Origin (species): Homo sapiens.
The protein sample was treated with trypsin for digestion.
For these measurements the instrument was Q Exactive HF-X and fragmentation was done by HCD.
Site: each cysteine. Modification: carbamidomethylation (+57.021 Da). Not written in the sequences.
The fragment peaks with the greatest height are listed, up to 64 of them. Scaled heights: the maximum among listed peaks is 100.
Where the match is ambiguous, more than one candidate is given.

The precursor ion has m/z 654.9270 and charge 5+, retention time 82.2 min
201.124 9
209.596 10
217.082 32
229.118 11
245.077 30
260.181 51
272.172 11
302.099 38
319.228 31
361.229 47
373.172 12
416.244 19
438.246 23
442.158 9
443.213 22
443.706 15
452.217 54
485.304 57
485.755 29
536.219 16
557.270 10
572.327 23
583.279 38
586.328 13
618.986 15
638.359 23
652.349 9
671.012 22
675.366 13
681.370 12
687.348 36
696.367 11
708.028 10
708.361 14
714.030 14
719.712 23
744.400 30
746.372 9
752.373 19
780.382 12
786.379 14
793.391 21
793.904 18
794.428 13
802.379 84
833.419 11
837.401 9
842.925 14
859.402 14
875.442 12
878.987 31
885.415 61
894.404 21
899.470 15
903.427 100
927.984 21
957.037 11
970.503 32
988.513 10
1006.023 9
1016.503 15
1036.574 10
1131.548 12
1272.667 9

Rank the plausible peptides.
R[Label:13C(6)]PTPNDDTLDEGVGLVHSNIATEHIPS[Phospho]PAK[Label:2H(4)] [high]

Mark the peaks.
| m/z | ion |
|---|---|
| 201.124 | int. LD-28 |
| 217.082 | int. DT |
| 229.118 | int. LD |
| 245.077 | int. DE |
| 260.181 | b2 |
| 302.099 | int. DEG |
| 319.228 | y3 |
| 361.229 | b3 |
| 442.158 | int. PNDD |
| 443.213 | b8-18^2 |
| 443.706 | b8-17^2 |
| 452.217 | b8^2 |
| 485.304 | y5-98 |
| 557.270 | b10-18^2 |
| 572.327 | b5 |
| 583.279 | y5 |
| 618.986 | y17^3 |
| 671.012 | y19^3 |
| 687.348 | b6 |
| 696.367 | y6 |
| 714.030 | y20^3 |
| 744.400 | y14-98^2 |
| 752.373 | y21^3 |
| 793.391 | y14^2 |
| 793.904 | b15^2 |
| 802.379 | b7 |
| 833.419 | y7 |
| 842.925 | y15^2 |
| 878.987 | y17-98^2 |
| 885.415 | b8-18 |
| 899.470 | y16^2 |
| 903.427 | b8 |
| 927.984 | y17^2 |
| 957.037 | y19-98^2 |
| 988.513 | a9 |
| 1006.023 | y19^2 |
| 1016.503 | b9 |
| 1036.574 | y10-98 |
| 1131.548 | b10 |

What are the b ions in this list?
b2, b3, b5, b6, b7, b8, b9, b10 and b15.

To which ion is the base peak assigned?
The ion at m/z 903.427 is b8, corresponding to the first 8 residues (RPTPNDDT), charge 1+.

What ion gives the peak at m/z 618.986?
m/z 618.986 is assigned as y17^3, that is, the last 17 residues (GLVHSNIATEHIPSPAK), charge 3+.